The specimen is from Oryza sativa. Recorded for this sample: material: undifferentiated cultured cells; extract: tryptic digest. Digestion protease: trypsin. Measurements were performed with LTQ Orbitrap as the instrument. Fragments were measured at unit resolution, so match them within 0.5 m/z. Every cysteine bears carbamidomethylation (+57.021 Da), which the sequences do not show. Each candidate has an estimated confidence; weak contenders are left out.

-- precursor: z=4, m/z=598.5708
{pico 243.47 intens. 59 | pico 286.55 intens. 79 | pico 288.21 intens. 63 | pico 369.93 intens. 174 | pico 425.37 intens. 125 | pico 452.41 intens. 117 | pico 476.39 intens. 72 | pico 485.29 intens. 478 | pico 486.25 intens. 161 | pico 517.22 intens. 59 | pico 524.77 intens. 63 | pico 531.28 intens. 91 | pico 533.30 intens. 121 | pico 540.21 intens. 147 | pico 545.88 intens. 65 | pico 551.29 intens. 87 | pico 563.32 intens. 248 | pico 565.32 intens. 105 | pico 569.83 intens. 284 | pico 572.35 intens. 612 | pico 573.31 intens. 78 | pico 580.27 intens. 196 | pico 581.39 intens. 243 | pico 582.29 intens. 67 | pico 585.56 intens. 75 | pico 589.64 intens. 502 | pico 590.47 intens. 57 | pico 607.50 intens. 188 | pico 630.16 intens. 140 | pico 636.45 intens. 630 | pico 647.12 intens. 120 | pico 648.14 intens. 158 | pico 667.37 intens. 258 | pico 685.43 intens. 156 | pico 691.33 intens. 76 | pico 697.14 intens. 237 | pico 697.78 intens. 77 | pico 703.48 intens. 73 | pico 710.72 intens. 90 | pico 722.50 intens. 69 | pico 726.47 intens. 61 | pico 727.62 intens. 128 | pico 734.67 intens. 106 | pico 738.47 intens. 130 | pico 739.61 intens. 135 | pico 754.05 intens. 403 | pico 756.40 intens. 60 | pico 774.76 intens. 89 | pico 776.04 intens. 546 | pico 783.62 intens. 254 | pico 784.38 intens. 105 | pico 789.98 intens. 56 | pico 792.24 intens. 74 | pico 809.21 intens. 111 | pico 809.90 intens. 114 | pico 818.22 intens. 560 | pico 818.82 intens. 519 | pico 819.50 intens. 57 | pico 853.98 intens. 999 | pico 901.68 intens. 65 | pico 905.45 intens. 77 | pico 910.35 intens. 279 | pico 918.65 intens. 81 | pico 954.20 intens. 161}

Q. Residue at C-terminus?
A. R, arginine.

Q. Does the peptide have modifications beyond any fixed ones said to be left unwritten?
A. No, none.

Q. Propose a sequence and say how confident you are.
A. DKLQSLAGQHTDVLEALSPNVR (confidence 99%)

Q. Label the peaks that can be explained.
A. 485.29 (y4 or b4), 569.83 (y16(3+) or b16(3+)), 572.35 (y5 or b5), 581.39 (b11-18(2+)), 636.45 (y18(3+) or b18(3+)), 648.14 (b12(2+)), 667.37 (b6-18 or y6-18), 685.43 (y6 or b6), 738.47 (b7-18 or y7-18), 754.05 (b14(2+)), 789.98 (y14(2+)), 818.22 (y15(2+) or b15(2+)), 853.98 (y16(2+) or b16(2+)), 910.35 (y17(2+) or b17(2+)), 954.20 (y18(2+) or b18(2+))

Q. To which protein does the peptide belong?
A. Nucleosome assembly protein 1;1 (NAP1;1, Q5VND6), residues 38 to 59.

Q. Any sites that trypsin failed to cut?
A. 1 found, after K2.

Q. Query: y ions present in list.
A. y14.

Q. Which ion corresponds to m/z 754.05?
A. m/z 754.05 is due to b14(2+), that is, the first 14 residues (DKLQSLAGQHTDVL), charge 2+.